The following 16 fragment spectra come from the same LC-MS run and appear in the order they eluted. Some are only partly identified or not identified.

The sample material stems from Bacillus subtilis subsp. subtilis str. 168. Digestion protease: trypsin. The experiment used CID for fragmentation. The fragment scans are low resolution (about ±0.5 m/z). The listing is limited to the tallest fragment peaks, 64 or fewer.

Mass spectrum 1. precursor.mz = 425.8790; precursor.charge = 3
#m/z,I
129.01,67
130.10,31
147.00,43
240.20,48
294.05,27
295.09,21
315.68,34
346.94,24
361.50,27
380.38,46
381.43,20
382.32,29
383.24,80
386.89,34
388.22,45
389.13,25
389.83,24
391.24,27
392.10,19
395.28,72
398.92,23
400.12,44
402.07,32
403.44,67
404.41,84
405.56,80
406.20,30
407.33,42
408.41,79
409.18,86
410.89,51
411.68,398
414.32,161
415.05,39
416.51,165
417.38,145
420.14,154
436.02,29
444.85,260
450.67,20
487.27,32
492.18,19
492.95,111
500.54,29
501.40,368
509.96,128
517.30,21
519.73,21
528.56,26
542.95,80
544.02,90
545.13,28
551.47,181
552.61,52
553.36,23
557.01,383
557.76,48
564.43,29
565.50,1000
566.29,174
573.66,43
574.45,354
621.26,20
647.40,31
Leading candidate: (carb)-C(cam)RNREELQK, 80%; else something unlisted, 20%
Annotation:
388.22 → y3
420.14 → p-H2O 3+
444.85 → b6 2+
501.40 → b7 2+
517.30 → y4
565.50 → b8 2+

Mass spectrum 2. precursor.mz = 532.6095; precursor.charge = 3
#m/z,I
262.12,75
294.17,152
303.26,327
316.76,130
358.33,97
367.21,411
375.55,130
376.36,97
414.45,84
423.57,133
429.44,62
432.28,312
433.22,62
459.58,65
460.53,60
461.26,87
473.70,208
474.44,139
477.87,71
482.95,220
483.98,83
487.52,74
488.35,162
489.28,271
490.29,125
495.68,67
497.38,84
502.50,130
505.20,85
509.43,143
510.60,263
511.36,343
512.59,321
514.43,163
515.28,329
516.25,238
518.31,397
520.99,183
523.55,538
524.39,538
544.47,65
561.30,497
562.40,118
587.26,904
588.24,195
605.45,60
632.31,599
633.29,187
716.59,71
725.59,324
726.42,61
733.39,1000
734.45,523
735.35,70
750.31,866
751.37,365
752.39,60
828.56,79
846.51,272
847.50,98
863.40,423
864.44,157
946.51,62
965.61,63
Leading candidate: (carb)-SSRNVYLTAEERK, 75%; else something unlisted, 25%
Annotation:
294.17 → b5 2+
303.26 → y2
316.76 → y5 2+
358.33 → y6-H2O 2+
367.21 → y6 2+
375.55 → b6 2+
432.28 → y3
433.22 → y3 iso1
473.70 → b8-H2O 2+
482.95 → b8 2+
488.35 → b4
489.28 → y12 3+
505.20 → y8 2+
509.43 → b9-H2O 2+
518.31 → b9 2+
561.30 → y4
562.40 → y4 iso1
587.26 → b5
588.24 → b5 iso1
632.31 → y5
633.29 → y5 iso1
725.59 → b12 2+
733.39 → y6 or y12 2+
750.31 → b6
751.37 → b6 iso1
846.51 → y7
847.50 → y7 iso1
863.40 → b7
864.44 → b7 iso1
946.51 → b8-H2O

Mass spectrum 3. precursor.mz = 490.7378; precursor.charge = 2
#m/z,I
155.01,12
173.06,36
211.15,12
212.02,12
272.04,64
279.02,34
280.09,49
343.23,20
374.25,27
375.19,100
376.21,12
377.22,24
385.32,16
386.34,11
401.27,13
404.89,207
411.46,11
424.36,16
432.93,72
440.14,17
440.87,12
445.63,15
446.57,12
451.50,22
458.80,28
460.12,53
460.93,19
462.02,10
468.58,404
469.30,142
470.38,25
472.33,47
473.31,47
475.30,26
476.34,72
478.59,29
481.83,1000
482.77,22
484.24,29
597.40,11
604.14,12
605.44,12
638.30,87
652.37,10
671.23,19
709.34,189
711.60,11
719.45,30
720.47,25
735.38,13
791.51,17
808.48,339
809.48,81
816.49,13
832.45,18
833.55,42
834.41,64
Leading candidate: (carb)-EVNDSFVK, 90%
Explained intensity: 56%
Annotation:
173.06 → b1
272.04 → b2
375.19 → y3-H2O
404.89 → y7 2+
481.83 → p-H2O 2+
484.24 → b4-NH3
709.34 → y6
808.48 → y7
809.48 → y7 iso1
834.41 → b7

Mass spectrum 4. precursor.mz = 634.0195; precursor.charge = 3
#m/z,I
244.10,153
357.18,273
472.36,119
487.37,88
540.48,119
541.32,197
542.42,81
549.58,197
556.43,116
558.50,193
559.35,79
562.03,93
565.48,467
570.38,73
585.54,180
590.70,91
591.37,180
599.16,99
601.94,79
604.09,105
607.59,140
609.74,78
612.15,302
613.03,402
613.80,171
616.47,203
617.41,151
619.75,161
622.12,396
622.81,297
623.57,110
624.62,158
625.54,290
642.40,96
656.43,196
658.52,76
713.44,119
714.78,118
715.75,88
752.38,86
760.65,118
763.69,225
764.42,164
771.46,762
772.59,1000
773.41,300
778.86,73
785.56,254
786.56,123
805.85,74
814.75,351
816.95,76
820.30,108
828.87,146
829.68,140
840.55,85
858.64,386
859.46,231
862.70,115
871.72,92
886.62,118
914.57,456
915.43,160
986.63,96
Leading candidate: (cam)-RTLLTESKEEAIDLPK, 65%; else something unlisted, 35%
Annotation:
244.10 → y2
357.18 → y3
472.36 → y4
541.32 → b4
542.42 → b4 iso1
558.50 → b9 2+
565.48 → y10 2+
585.54 → y5 or b15 3+
622.81 → b10 2+
642.40 → b5
656.43 → y6
658.52 → b11 2+
771.46 → b6
772.59 → b13 2+
785.56 → y7
786.56 → y7 iso1
840.55 → b7-H2O
858.64 → b7
859.46 → b7 iso1
914.57 → y8
915.43 → y8 iso1
986.63 → b8

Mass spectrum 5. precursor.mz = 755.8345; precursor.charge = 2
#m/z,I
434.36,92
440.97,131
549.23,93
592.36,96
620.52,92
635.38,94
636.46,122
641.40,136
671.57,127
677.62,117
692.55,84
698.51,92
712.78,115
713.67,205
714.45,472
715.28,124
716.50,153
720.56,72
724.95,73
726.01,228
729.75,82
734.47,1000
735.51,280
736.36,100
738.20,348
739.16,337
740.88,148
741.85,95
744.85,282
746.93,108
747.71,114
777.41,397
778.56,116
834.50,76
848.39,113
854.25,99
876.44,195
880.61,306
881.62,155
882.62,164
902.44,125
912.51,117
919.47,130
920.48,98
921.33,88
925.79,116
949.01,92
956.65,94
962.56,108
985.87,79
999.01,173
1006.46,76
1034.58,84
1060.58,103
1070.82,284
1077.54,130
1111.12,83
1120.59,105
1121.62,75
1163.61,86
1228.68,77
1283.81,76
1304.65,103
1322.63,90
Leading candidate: unknown

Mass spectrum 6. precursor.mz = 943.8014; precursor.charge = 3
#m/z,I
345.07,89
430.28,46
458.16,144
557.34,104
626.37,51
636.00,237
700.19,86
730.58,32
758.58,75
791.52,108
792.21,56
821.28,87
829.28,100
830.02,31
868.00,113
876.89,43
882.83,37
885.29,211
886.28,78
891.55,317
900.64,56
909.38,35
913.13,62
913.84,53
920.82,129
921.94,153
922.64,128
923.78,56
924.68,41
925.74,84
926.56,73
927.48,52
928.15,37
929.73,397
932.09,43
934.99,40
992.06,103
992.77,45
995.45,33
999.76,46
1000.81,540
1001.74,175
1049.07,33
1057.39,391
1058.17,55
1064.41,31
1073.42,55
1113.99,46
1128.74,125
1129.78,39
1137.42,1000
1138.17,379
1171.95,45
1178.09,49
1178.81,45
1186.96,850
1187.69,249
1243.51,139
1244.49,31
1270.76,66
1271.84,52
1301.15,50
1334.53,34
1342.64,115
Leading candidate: (carb)-DADIVC(cam)IC(cam)AGANQKPGETRLELVEK, 75%; else something unlisted, 25%
Annotation:
345.07 → b3
458.16 → b4
557.34 → b5
636.00 → y11 2+
700.19 → y12 2+
730.58 → y6
791.52 → y21 3+
821.28 → y14 2+
829.28 → y22 3+ or b15 2+
885.29 → y16 2+ or y24-H2O 3+
891.55 → y24 3+
920.82 → y17 2+
921.94 → b17 2+
1000.81 → y18 2+
1057.39 → y19 2+
1137.42 → y20 2+
1186.96 → y21 2+
1243.51 → y22 2+
1270.76 → y11
1271.84 → y11 iso1
1342.64 → b24 2+

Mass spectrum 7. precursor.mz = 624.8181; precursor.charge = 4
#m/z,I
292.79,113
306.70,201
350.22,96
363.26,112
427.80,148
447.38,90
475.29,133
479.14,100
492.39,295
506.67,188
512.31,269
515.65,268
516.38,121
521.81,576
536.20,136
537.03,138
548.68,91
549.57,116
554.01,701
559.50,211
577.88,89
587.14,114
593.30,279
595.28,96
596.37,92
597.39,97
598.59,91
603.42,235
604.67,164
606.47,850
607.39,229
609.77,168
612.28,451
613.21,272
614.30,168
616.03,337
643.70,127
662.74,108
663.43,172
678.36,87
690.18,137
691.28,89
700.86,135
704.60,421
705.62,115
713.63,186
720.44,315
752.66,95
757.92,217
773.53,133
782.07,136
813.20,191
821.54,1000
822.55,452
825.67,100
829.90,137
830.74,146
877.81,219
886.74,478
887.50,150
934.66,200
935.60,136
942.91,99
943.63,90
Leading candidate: (carb)-RQFHIEEIDLTHLTGSEQTAK, 75%; else something unlisted, 25%
Annotation:
447.38 → y4
475.29 → b3
492.39 → b7 2+
521.81 → b12 3+
587.14 → y11 2+
606.47 → b9 2+
612.28 → b4 or b15 3+
643.70 → y12 2+
663.43 → y6
700.86 → y13 2+
704.60 → b11-H2O 2+
713.63 → b11 2+
720.44 → y7
782.07 → b12 2+
821.54 → y8
822.55 → y8 iso1
886.74 → y16 2+
934.66 → y9
935.60 → y9 iso1

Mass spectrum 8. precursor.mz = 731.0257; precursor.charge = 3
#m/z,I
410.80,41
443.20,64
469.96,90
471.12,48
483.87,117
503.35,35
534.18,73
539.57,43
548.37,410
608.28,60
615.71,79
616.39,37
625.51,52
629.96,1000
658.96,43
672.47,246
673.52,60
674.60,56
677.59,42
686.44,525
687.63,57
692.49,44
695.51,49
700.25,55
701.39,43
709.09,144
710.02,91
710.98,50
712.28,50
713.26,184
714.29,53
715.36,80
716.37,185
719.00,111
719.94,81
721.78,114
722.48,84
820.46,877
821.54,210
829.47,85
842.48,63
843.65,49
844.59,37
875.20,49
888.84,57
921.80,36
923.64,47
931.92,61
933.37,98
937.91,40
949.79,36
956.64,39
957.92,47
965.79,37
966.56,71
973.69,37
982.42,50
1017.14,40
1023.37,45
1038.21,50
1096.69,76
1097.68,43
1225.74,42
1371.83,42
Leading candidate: (carb)-VYRYFGHEYIPAFQTEK, 80%; else something unlisted, 20%
Annotation:
410.80 → y7 2+
483.87 → b7 2+
548.37 → b8 2+
625.51 → b4
629.96 → b9 2+
686.44 → b10 2+
820.46 → y7
821.54 → y7 iso1
829.47 → b6
966.56 → b7
1096.69 → y9
1097.68 → y9 iso1
1225.74 → y10
1371.83 → b10

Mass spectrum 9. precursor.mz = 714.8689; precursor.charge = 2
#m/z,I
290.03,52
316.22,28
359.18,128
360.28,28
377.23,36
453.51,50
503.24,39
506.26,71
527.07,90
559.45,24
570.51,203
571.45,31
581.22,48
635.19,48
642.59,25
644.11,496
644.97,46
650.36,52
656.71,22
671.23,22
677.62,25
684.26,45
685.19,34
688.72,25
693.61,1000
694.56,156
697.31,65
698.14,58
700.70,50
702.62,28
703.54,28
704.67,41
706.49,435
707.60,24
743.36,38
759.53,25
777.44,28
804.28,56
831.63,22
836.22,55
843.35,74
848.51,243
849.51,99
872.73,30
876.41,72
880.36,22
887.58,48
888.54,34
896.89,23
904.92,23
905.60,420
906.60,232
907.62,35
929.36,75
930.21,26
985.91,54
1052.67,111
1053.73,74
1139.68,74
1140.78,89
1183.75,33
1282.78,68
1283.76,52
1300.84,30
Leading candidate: (carb)-VFSFGPTFRAEK, 85%; else something unlisted, 15%
Explained intensity: 42%
Annotation:
359.18 → b3-H2O
377.23 → b3
506.26 → b4-H2O
527.07 → y9 2+
570.51 → y10 2+
644.11 → y11 2+
848.51 → y7
849.51 → y7 iso1
887.58 → y8-H2O
905.60 → y8
906.60 → y8 iso1
1052.67 → y9
1053.73 → y9 iso1
1139.68 → y10
1282.78 → b11
1283.76 → b11 iso1

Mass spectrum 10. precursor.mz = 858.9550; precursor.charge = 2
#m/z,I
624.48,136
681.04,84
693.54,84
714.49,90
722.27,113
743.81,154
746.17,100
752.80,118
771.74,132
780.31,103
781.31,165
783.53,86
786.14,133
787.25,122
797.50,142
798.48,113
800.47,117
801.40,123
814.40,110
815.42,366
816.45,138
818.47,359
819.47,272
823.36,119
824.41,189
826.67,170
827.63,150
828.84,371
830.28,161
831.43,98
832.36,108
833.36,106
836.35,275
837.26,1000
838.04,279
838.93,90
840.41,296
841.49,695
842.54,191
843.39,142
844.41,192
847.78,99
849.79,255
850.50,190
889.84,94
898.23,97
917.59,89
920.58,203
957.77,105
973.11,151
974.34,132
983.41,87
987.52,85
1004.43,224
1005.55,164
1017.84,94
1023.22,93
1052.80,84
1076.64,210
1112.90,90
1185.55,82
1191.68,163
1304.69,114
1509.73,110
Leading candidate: (carb)-KLQLDGVSLDELESK, 40%; else K(carb)LQLDGVSLDELESK, 35%; else something unlisted, 25%
The fragments leave the site open.
Annotation, taking the likeliest candidate:
624.48 → b5-NH3
797.50 → b7
920.58 → y8
1076.64 → y10
1191.68 → y11
1304.69 → y12

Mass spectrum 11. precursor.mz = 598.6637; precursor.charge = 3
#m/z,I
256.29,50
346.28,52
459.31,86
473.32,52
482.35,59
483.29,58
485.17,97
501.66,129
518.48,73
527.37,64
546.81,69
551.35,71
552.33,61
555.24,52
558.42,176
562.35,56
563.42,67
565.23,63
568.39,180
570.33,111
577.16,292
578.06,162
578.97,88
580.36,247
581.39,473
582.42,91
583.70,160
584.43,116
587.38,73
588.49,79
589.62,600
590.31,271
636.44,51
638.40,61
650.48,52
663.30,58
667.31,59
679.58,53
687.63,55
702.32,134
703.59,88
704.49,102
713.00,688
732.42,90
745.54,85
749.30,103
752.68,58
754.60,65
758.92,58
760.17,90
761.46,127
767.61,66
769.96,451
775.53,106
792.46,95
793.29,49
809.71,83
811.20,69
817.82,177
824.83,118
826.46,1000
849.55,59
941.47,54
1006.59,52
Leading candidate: (carb)-VLNPIVIGNENEIQAK, 75%; else something unlisted, 25%
Annotation:
256.29 → b2
346.28 → y3
459.31 → y4
482.35 → b9 2+
501.66 → y9 2+
546.81 → b10 2+
558.42 → y10 2+
562.35 → b5-H2O
570.33 → y5-H2O
580.36 → b5
588.49 → y5
679.58 → b6
702.32 → y6
713.00 → y13 2+
769.96 → y14 2+
775.53 → b7-NH3
792.46 → b7
793.29 → b7 iso1
824.83 → b15 2+
826.46 → y15 2+
849.55 → b8

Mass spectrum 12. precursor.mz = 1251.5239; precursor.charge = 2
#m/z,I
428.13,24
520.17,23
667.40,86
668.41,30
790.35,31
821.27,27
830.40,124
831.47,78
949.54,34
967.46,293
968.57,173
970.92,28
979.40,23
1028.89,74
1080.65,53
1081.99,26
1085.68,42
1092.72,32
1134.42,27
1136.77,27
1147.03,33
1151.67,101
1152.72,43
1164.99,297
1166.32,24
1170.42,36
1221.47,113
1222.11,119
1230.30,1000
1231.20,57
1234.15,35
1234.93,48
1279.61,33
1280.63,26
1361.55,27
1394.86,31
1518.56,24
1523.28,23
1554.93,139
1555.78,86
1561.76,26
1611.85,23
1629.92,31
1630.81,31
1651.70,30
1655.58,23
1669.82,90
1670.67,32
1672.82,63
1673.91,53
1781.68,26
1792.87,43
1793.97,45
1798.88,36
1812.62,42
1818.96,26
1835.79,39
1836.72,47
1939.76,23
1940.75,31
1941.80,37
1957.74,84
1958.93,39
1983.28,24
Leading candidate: (carb)-MGTIVC(cam)QDC(cam)NEAIHYFEDEK, 85%; else something unlisted, 15%
Explained intensity: 50%
Annotation:
520.17 → y4
667.40 → y5
668.41 → y5 iso1
830.40 → y6
831.47 → y6 iso1
949.54 → y7-H2O
967.46 → y7
968.57 → y7 iso1
1080.65 → y8
1085.68 → y17 2+
1151.67 → y9
1152.72 → y9 iso1
1164.99 → y19 2+
1394.86 → y11
1518.56 → b13-NH3
1554.93 → y12
1555.78 → y12 iso1
1651.70 → y13-H2O
1669.82 → y13
1670.67 → y13 iso1
1672.82 → b14
1673.91 → b14 iso1
1818.96 → b15-NH3
1835.79 → b15
1836.72 → b15 iso1
1939.76 → y15-H2O
1940.75 → y15-NH3
1941.80 → y15-NH3 iso1
1957.74 → y15
1958.93 → y15 iso1

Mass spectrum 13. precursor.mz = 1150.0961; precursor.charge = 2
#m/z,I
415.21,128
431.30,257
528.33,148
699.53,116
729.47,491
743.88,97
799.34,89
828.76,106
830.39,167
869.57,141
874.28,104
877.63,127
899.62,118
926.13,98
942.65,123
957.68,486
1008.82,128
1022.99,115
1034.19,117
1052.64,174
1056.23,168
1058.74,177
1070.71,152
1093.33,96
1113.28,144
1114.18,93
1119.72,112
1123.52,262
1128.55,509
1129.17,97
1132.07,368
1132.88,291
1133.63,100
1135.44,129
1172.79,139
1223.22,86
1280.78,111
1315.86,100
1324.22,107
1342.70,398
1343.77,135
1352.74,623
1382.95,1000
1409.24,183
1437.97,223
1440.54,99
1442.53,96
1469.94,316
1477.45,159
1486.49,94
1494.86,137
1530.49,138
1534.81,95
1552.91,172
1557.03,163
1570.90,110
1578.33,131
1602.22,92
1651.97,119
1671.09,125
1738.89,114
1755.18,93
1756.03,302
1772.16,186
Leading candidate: (carb)-ELEITNSSPTNIEVNALGINK, 85%; else something unlisted, 15%
Explained intensity: 44%
Annotation:
415.21 → b3
431.30 → y4
528.33 → b4
729.47 → y7
828.76 → y8
830.39 → b7
899.62 → b8-H2O
957.68 → y9
1052.64 → y10-H2O
1070.71 → y10
1342.70 → b12
1343.77 → b12 iso1
1382.95 → y13
1469.94 → y14
1552.91 → b14-H2O
1557.03 → y15
1570.90 → b14
1671.09 → y16
1738.89 → b16-NH3
1756.03 → b16
1772.16 → y17

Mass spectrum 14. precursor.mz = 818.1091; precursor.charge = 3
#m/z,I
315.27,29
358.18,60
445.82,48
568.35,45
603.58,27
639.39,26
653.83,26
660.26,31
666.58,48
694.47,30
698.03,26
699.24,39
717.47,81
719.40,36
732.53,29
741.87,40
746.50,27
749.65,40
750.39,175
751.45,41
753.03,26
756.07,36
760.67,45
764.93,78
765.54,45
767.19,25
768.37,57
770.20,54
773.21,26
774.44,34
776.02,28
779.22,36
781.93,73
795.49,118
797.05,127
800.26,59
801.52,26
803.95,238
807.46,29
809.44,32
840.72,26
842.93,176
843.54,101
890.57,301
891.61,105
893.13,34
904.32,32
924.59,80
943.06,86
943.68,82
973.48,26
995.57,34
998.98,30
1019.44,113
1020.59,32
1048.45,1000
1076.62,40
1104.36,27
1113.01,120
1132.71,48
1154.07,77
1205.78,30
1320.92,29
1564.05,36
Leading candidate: (carb)-GQEPITVRPGELLEPVSFEAIK, 40%; else something unlisted, 60%
Annotation:
358.18 → b3
445.82 → y8 2+
568.35 → b5
694.47 → y6
717.47 → b13 2+
750.39 → b7-H2O
764.93 → y14 2+
768.37 → b7
781.93 → b14 2+
842.93 → y15 2+
890.57 → y8
891.61 → y8 iso1
924.59 → b8
943.06 → y17 2+
1019.44 → y9
1020.59 → y9 iso1
1048.45 → y19 2+
1113.01 → y20 2+
1132.71 → y10

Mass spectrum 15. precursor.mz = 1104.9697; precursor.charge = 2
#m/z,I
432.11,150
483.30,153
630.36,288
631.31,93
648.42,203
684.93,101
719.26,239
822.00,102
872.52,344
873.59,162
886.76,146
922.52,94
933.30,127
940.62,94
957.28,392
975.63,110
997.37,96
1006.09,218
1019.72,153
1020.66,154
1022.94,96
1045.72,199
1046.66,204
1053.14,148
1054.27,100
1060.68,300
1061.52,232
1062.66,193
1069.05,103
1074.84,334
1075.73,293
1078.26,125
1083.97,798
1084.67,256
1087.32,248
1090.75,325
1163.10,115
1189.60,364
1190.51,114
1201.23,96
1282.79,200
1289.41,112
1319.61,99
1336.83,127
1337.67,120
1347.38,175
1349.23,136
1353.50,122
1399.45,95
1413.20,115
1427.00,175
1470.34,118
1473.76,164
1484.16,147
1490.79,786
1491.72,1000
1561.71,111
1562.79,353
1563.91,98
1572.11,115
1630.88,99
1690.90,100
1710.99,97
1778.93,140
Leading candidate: (carb)-GVMTSEAPGFEGMFYDDANK, 40%; else something unlisted, 60%
Annotation:
630.36 → b6-H2O
631.31 → b6-H2O iso1
648.42 → b6
872.52 → y7
1020.66 → b10
1060.68 → y9
1061.52 → y9 iso1
1189.60 → y10
1190.51 → y10 iso1
1319.61 → y11-NH3 or b13-H2O
1473.76 → y13-NH3
1490.79 → y13
1561.71 → y14
1690.90 → y15

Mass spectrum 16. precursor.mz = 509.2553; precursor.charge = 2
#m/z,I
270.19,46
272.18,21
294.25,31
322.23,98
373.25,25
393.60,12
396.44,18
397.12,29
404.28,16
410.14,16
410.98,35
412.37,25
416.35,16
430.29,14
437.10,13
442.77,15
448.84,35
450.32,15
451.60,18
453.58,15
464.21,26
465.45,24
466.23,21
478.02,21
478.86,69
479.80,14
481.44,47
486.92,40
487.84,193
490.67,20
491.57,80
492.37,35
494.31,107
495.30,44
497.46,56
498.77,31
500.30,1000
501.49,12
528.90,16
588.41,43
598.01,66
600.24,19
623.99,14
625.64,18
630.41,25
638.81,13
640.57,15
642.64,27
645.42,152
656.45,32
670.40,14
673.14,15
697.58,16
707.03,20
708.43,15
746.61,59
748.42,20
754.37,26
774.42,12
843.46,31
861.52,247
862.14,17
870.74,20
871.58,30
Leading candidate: (carb)-IDTGFFFK, 85%; else something unlisted, 15%
Explained intensity: 49%
Annotation:
272.18 → b2
294.25 → y2
373.25 → b3
412.37 → b4-H2O
500.30 → p-H2O 2+
588.41 → y4
645.42 → y5
746.61 → y6
861.52 → y7
871.58 → b7